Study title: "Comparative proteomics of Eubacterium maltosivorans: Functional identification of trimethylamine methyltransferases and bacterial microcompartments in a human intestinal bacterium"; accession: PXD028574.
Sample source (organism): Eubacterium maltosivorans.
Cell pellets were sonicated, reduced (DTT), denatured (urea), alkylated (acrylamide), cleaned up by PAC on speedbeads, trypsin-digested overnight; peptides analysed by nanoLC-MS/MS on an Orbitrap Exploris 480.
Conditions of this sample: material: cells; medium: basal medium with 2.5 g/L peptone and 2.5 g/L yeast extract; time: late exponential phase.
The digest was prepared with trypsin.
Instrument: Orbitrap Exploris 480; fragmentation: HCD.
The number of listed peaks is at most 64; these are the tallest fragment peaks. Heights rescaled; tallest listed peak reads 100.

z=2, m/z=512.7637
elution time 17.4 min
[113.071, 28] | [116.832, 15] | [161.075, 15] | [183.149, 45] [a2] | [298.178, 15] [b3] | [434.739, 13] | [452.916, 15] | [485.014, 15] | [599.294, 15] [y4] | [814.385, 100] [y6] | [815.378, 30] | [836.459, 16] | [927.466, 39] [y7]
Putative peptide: PLSQNFYR, firm
PTMs: none
Chemical formula: C47H69N13O13
Precursor mass error: -0.9 ppm
Source protein: Xaa-Pro aminopeptidase (CPZ25_007740, A0A4P9C997)
Protein's organism: Eubacterium maltosivorans
Observed mass: 1023.513 Da
Order not fixed by the main ion series: N5-R8